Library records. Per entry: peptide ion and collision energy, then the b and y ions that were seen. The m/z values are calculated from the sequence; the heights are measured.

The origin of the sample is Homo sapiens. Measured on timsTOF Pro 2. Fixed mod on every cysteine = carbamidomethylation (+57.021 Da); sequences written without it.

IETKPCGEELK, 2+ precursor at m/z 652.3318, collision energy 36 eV
735.334 [22] [y6]
832.387 [45] [y7]
960.482 [82] [y8]
1044.467 [100] [b9]
1061.530 [10] [y9]
1157.551 [75] [b10]

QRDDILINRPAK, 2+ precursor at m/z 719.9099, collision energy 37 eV
515.221 [45] [b4]
585.347 [72] [y5]
628.305 [100] [b5]
741.389 [85] [b6]
811.515 [49] [y7]
854.473 [75] [b7]
968.516 [15] [b8]
1124.617 [70] [b9]
1154.653 [48] [y10]

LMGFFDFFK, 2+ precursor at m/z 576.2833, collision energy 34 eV
294.181 [83] [y2]
441.250 [45] [y3]
556.277 [33] [y4]
703.345 [81] [y5]
850.413 [35] [y6]
907.435 [100] [y7]
1038.475 [35] [y8]

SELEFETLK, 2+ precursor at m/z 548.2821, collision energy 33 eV
361.245 [53] [y3]
490.287 [31] [y4]
637.356 [100] [y5]
766.398 [64] [y6]
879.482 [54] [y7]

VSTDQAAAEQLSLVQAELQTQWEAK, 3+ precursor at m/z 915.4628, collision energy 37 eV
531.241 [30] [b5]
533.272 [39] [y4]
602.278 [44] [b6]
661.330 [54] [y5]
666.333 [51] [y11++]
673.315 [19] [b7]
744.352 [16] [b8]
762.378 [40] [y6]
815.925 [98] [y14++]
872.467 [63] [y15++]
890.437 [32] [y7]
936.497 [100] [y16++]
1001.018 [80] [y17++]
1001.453 [33] [b10]
1003.521 [43] [y8]
1114.537 [42] [b11]
1132.563 [52] [y9]
1203.600 [8] [y10]
1314.654 [7] [b13]
1331.659 [36] [y11]

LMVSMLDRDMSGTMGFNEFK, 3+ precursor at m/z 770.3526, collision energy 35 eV
245.132 [100] [b2]
294.181 [29] [y2]
423.224 [31] [y3]
431.232 [45] [b4]
537.267 [35] [y4]
559.253 [67] [y10++]
596.780 [27] [b10++]
668.807 [44] [b12++]
682.286 [38] [y12++]
684.335 [33] [y5]
741.357 [76] [y6]
817.851 [32] [y14++]
872.397 [32] [y7]
874.393 [45] [y15++]
939.913 [47] [y16++]
946.485 [7] [b8]
973.445 [7] [y8]
983.429 [75] [y17++]
1008.438 [21] [b18++]
1030.466 [52] [y9]
1032.963 [34] [y18++]
1081.973 [24] [b19++]
1098.483 [32] [y19++]
1117.498 [24] [y10]
1192.552 [27] [b10]

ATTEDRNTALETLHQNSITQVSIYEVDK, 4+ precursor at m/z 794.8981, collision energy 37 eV
262.140 [66] [y2]
327.161 [73] [y5++]
361.208 [43] [y3]
476.753 [85] [y8++]
480.723 [69] [b9++]
490.251 [71] [y4]
537.265 [60] [b10++]
591.306 [50] [y10++]
601.786 [54] [b11++]
652.310 [42] [b12++]
653.314 [65] [y5]
674.310 [42] [b6]
748.386 [27] [y13++]
766.398 [35] [y6]
777.381 [48] [b14++]
788.353 [17] [b7]
853.430 [90] [y7]
880.944 [56] [y15++]
889.401 [57] [b8]
898.432 [58] [b16++]
941.948 [56] [b17++]
952.499 [35] [y8]
960.438 [21] [b9]
998.490 [100] [b18++]
1049.014 [24] [b19++]
1073.522 [22] [b10]
1080.557 [22] [y9]
1113.043 [48] [b20++]
1181.605 [45] [y10]